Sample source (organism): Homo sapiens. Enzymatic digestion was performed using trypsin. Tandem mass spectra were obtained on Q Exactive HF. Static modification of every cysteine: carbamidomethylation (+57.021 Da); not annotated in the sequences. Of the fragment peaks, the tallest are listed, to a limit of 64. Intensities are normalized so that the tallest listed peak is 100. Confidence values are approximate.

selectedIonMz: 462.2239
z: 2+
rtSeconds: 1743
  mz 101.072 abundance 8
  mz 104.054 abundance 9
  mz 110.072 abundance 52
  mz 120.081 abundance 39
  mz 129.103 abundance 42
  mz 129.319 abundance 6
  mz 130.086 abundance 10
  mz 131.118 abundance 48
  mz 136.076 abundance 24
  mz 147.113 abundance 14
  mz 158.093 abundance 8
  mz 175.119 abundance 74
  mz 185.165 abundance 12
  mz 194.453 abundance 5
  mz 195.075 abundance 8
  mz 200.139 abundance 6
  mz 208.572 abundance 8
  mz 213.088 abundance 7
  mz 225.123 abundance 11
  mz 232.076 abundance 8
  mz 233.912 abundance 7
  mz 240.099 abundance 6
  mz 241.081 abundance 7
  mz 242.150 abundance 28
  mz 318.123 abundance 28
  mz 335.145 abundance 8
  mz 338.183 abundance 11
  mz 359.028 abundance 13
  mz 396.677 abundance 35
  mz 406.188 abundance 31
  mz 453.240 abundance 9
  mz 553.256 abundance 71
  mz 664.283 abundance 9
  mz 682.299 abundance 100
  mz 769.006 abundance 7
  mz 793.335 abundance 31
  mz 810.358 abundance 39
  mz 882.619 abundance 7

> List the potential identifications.
IQEFACR
Posterior probability: 99%
Next best: n/a

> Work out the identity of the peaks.
mz,ion
175.119,y_1
406.188,y_3
553.256,y_4
682.299,y_5
810.358,y_6
242.150,b_2
158.093,y_1-17
318.123,y_2-17
664.283,y_5-18
793.335,y_6-17
396.677,y_6-18^2
225.123,b_2-17
232.076,int. AC
101.072,imm. Q
120.081,imm. F

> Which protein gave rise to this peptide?
Alpha-mannosidase 2C1 (MAN2C1, Q9NTJ4), residues 317 to 323.

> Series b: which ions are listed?
b2.

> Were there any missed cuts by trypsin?
None.